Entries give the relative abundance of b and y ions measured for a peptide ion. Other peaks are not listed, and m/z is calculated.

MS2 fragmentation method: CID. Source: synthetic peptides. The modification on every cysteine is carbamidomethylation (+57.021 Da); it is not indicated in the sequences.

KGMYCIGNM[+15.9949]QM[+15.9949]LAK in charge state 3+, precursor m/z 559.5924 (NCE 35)
mz=186.124; ab=9; id=b2
mz=218.150; ab=171; id=y2
mz=239.638; ab=9; id=y4²⁺
mz=240.617; ab=23; id=b4²⁺
mz=303.668; ab=35; id=y5²⁺
mz=317.164; ab=55; id=b3
mz=320.633; ab=138; id=b5²⁺
mz=331.234; ab=237; id=y3
mz=377.175; ab=293; id=b6²⁺
mz=377.185; ab=293; id=y6²⁺
mz=405.685; ab=126; id=b7²⁺
mz=434.207; ab=389; id=y7²⁺
mz=462.707; ab=583; id=b8²⁺
mz=462.717; ab=583; id=y8²⁺
mz=478.269; ab=272; id=y4
mz=480.228; ab=189; id=b4
mz=519.260; ab=149; id=y9²⁺
mz=536.225; ab=552; id=b9²⁺
mz=599.275; ab=98; id=y10²⁺
mz=600.254; ab=151; id=b10²⁺
mz=606.328; ab=333; id=y5
mz=640.258; ab=408; id=b5
mz=673.772; ab=145; id=b11²⁺
mz=680.807; ab=157; id=y11²⁺
mz=730.314; ab=427; id=b12²⁺
mz=746.327; ab=38; id=y12²⁺
mz=753.342; ab=603; id=b6
mz=753.363; ab=603; id=y6
mz=765.832; ab=1000; id=b13²⁺
mz=774.838; ab=111; id=y13²⁺
mz=810.364; ab=189; id=b7
mz=867.406; ab=128; id=y7
mz=924.407; ab=354; id=b8
mz=924.428; ab=354; id=y8
mz=1037.512; ab=11; id=y9
mz=1071.442; ab=20; id=b9
mz=1199.501; ab=3; id=b10

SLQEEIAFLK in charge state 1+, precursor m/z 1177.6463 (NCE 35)
mz=407.265; ab=156; id=y3
mz=458.225; ab=43; id=b4
mz=478.302; ab=474; id=y4
mz=587.267; ab=210; id=b5
mz=591.386; ab=325; id=y5
mz=700.351; ab=284; id=b6
mz=720.429; ab=323; id=y6
mz=771.388; ab=627; id=b7
mz=849.472; ab=139; id=y7
mz=918.457; ab=1000; id=b8
mz=977.530; ab=99; id=y8
mz=1031.541; ab=375; id=b9
mz=1090.614; ab=13; id=y9

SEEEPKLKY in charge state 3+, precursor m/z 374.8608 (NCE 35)
mz=155.592; ab=2; id=y2²⁺
mz=182.081; ab=783; id=y1
mz=212.134; ab=18; id=y3²⁺
mz=217.082; ab=287; id=b2
mz=276.181; ab=40; id=y4²⁺
mz=310.176; ab=240; id=y2
mz=324.708; ab=544; id=y5²⁺
mz=423.260; ab=30; id=y3
mz=453.750; ab=1000; id=y7²⁺
mz=475.167; ab=100; id=b4
mz=518.271; ab=120; id=y8²⁺
mz=551.355; ab=29; id=y4
mz=572.220; ab=6; id=b5
mz=648.408; ab=34; id=y5
mz=813.399; ab=10; id=b7

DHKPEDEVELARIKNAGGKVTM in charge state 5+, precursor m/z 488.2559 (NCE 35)
mz=150.058; ab=100; id=y1
mz=160.085; ab=2; id=b4³⁺
mz=191.098; ab=12; id=b3²⁺
mz=203.099; ab=5; id=b5³⁺
mz=239.624; ab=5; id=b4²⁺
mz=239.638; ab=5; id=y4²⁺
mz=241.442; ab=7; id=b6³⁺
mz=251.106; ab=81; id=y2
mz=253.093; ab=285; id=b2
mz=268.149; ab=8; id=y5²⁺
mz=284.456; ab=5; id=b7³⁺
mz=296.660; ab=14; id=y6²⁺
mz=302.501; ab=17; id=y9³⁺
mz=304.145; ab=46; id=b5²⁺
mz=317.479; ab=11; id=b8³⁺
mz=332.178; ab=34; id=y7²⁺
mz=340.195; ab=40; id=y10³⁺
mz=350.174; ab=17; id=y3
mz=360.493; ab=13; id=b9³⁺
mz=361.659; ab=156; id=b6²⁺
mz=381.188; ab=92; id=b3
mz=389.200; ab=45; id=y8²⁺
mz=392.229; ab=22; id=y11³⁺
mz=398.188; ab=45; id=b10³⁺
mz=421.867; ab=7; id=b11³⁺
mz=426.180; ab=76; id=b7²⁺
mz=453.603; ab=1000; id=y13³⁺
mz=475.714; ab=460; id=b8²⁺
mz=478.241; ab=396; id=b4
mz=478.269; ab=396; id=y4
mz=496.617; ab=79; id=y14³⁺
mz=529.640; ab=175; id=y15³⁺
mz=535.291; ab=233; id=y5
mz=540.236; ab=252; id=b9²⁺
mz=554.293; ab=271; id=b14³⁺
mz=587.840; ab=108; id=y11²⁺
mz=592.308; ab=493; id=b15³⁺
mz=592.312; ab=493; id=y6
mz=596.778; ab=96; id=b10²⁺
mz=607.283; ab=130; id=b5
mz=610.996; ab=237; id=y17³⁺
mz=615.987; ab=59; id=b16³⁺
mz=623.358; ab=130; id=y12²⁺
mz=632.296; ab=42; id=b11²⁺
mz=654.001; ab=85; id=b18³⁺
mz=654.010; ab=85; id=y18³⁺
mz=663.349; ab=170; id=y7
mz=679.900; ab=198; id=y13²⁺
mz=686.361; ab=91; id=y19³⁺
mz=696.699; ab=66; id=b19³⁺
mz=710.347; ab=55; id=b12²⁺
mz=722.310; ab=32; id=b6
mz=729.722; ab=25; id=b20³⁺
mz=744.422; ab=104; id=y14²⁺
mz=763.405; ab=9; id=b21³⁺
mz=766.889; ab=86; id=b13²⁺
mz=774.746; ab=15; id=y21³⁺
mz=777.392; ab=39; id=y8
mz=793.956; ab=33; id=y15²⁺
mz=830.936; ab=55; id=b14²⁺
mz=851.353; ab=45; id=b7
mz=858.477; ab=7; id=y16²⁺
mz=887.958; ab=6; id=b15²⁺
mz=905.487; ab=27; id=y9
mz=923.476; ab=6; id=b16²⁺
mz=950.421; ab=15; id=b8
mz=980.498; ab=16; id=b18²⁺
mz=980.512; ab=16; id=y18²⁺
mz=1018.571; ab=2; id=y10
mz=1044.545; ab=3; id=b19²⁺
mz=1079.464; ab=8; id=b9
mz=1192.548; ab=1; id=b10
mz=1532.770; ab=1; id=b13

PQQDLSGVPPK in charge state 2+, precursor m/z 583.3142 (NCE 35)
mz=226.119; ab=170; id=b2
mz=244.166; ab=123; id=y2
mz=249.158; ab=12; id=y5²⁺
mz=341.218; ab=1000; id=y3
mz=349.216; ab=5; id=y7²⁺
mz=354.177; ab=95; id=b3
mz=406.729; ab=4; id=y8²⁺
mz=440.287; ab=21; id=y4
mz=469.204; ab=161; id=b4
mz=497.308; ab=63; id=y5
mz=534.788; ab=50; id=y10²⁺
mz=584.340; ab=1; id=y6
mz=669.320; ab=23; id=b6
mz=697.424; ab=124; id=y7
mz=726.342; ab=46; id=b7
mz=812.451; ab=109; id=y8
mz=825.410; ab=550; id=b8
mz=922.463; ab=58; id=b9
mz=940.510; ab=414; id=y9
mz=1019.516; ab=11; id=b10
mz=1068.568; ab=25; id=y10

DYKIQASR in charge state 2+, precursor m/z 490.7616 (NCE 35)
mz=175.119; ab=13; id=y1
mz=231.127; ab=1; id=y4²⁺
mz=260.642; ab=1; id=b4²⁺
mz=262.151; ab=35; id=y2
mz=279.098; ab=25; id=b2
mz=287.669; ab=2; id=y5²⁺
mz=333.188; ab=88; id=y3
mz=351.716; ab=499; id=y6²⁺
mz=360.190; ab=1; id=b6²⁺
mz=403.706; ab=2; id=b7²⁺
mz=407.193; ab=60; id=b3
mz=433.248; ab=1000; id=y7²⁺
mz=461.247; ab=443; id=y4
mz=520.277; ab=171; id=b4
mz=574.331; ab=690; id=y5
mz=648.335; ab=33; id=b5
mz=702.426; ab=133; id=y6
mz=719.372; ab=14; id=b6
mz=806.404; ab=9; id=b7
mz=865.489; ab=1; id=y7

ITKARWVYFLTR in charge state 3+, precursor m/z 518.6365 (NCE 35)
mz=172.121; ab=1; id=b3²⁺
mz=175.119; ab=22; id=y1
mz=195.129; ab=1; id=y3²⁺
mz=215.139; ab=86; id=b2
mz=276.167; ab=32; id=y2
mz=285.690; ab=25; id=b5²⁺
mz=343.234; ab=8; id=b3
mz=350.195; ab=32; id=y5²⁺
mz=378.729; ab=15; id=b6²⁺
mz=389.251; ab=145; id=y3
mz=414.271; ab=75; id=b4
mz=428.264; ab=97; id=b7²⁺
mz=492.769; ab=11; id=y7²⁺
mz=509.795; ab=153; id=b8²⁺
mz=536.319; ab=221; id=y4
mz=570.372; ab=8; id=b5
mz=570.819; ab=80; id=y8²⁺
mz=583.329; ab=51; id=b9²⁺
mz=606.338; ab=592; id=y9²⁺
mz=670.385; ab=1000; id=y10²⁺
mz=690.395; ab=14; id=b11²⁺
mz=699.382; ab=298; id=y5
mz=720.909; ab=946; id=y11²⁺
mz=756.452; ab=7; id=b6
mz=798.451; ab=11; id=y6
mz=855.520; ab=42; id=b7
mz=984.530; ab=12; id=y7
mz=1018.583; ab=13; id=b8
mz=1165.652; ab=2; id=b9

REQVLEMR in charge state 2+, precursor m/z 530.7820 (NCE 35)
mz=175.119; ab=230; id=y1
mz=257.143; ab=31; id=b4²⁺
mz=286.151; ab=58; id=b2
mz=306.159; ab=576; id=y2
mz=378.206; ab=34; id=b6²⁺
mz=388.210; ab=27; id=y6²⁺
mz=414.210; ab=47; id=b3
mz=435.202; ab=50; id=y3
mz=513.278; ab=1000; id=b4
mz=548.286; ab=58; id=y4
mz=626.362; ab=230; id=b5
mz=647.354; ab=55; id=y5
mz=755.405; ab=859; id=b6
mz=775.413; ab=99; id=y6
mz=886.445; ab=262; id=b7
mz=904.456; ab=170; id=y7

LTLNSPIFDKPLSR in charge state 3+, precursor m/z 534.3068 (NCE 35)
mz=175.119; ab=12; id=y1
mz=188.121; ab=4; id=y3²⁺
mz=215.139; ab=99; id=b2
mz=236.648; ab=4; id=y4²⁺
mz=262.151; ab=10; id=y2
mz=300.695; ab=20; id=y5²⁺
mz=328.223; ab=18; id=b3
mz=358.208; ab=11; id=y6²⁺
mz=375.235; ab=9; id=y3
mz=431.743; ab=19; id=y7²⁺
mz=442.266; ab=68; id=b4
mz=472.288; ab=43; id=y4
mz=488.285; ab=25; id=y8²⁺
mz=529.298; ab=20; id=b5
mz=536.811; ab=2; id=y9²⁺
mz=565.316; ab=9; id=b10²⁺
mz=580.327; ab=243; id=y10²⁺
mz=600.383; ab=21; id=y5
mz=613.843; ab=13; id=b11²⁺
mz=626.351; ab=9; id=b6
mz=637.349; ab=442; id=y11²⁺
mz=670.385; ab=53; id=b12²⁺
mz=693.891; ab=1000; id=y12²⁺
mz=713.901; ab=7; id=b13²⁺
mz=715.410; ab=10; id=y6
mz=739.435; ab=3; id=b7
mz=744.414; ab=263; id=y13²⁺
mz=862.478; ab=11; id=y7
mz=886.503; ab=2; id=b8
mz=1001.530; ab=4; id=b9
mz=1129.625; ab=1; id=b10
mz=1159.647; ab=1; id=y10

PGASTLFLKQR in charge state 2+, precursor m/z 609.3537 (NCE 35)
mz=175.119; ab=63; id=y1
mz=226.119; ab=176; id=b3
mz=303.178; ab=218; id=y2
mz=313.151; ab=137; id=b4
mz=346.216; ab=16; id=y5²⁺
mz=402.758; ab=45; id=y6²⁺
mz=414.198; ab=113; id=b5
mz=431.272; ab=491; id=y3
mz=453.282; ab=40; id=y7²⁺
mz=458.269; ab=66; id=b9²⁺
mz=496.798; ab=266; id=y8²⁺
mz=522.298; ab=157; id=b10²⁺
mz=527.282; ab=201; id=b6
mz=532.317; ab=336; id=y9²⁺
mz=544.357; ab=612; id=y4
mz=560.827; ab=530; id=y10²⁺
mz=674.351; ab=158; id=b7
mz=691.425; ab=1000; id=y5
mz=787.435; ab=116; id=b8
mz=804.509; ab=463; id=y6
mz=905.557; ab=305; id=y7
mz=915.530; ab=142; id=b9
mz=992.589; ab=238; id=y8
mz=1043.588; ab=126; id=b10
mz=1063.626; ab=80; id=y9
mz=1120.647; ab=92; id=y10

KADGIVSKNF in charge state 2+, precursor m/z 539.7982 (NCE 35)
mz=166.086; ab=37; id=y1
mz=200.139; ab=148; id=b2
mz=243.140; ab=6; id=b5²⁺
mz=280.129; ab=282; id=y2
mz=315.166; ab=365; id=b3
mz=336.190; ab=2; id=b7²⁺
mz=354.208; ab=24; id=y6²⁺
mz=372.188; ab=21; id=b4
mz=400.237; ab=61; id=b8²⁺
mz=408.224; ab=124; id=y3
mz=440.232; ab=101; id=y8²⁺
mz=457.259; ab=679; id=b9²⁺
mz=475.751; ab=3; id=y9²⁺
mz=485.272; ab=395; id=b5
mz=495.256; ab=347; id=y4
mz=584.340; ab=478; id=b6
mz=594.325; ab=311; id=y5
mz=671.372; ab=247; id=b7
mz=707.409; ab=40; id=y6
mz=764.430; ab=345; id=y7
mz=799.467; ab=1000; id=b8
mz=879.457; ab=170; id=y8
mz=913.510; ab=13; id=b9
mz=950.494; ab=239; id=y9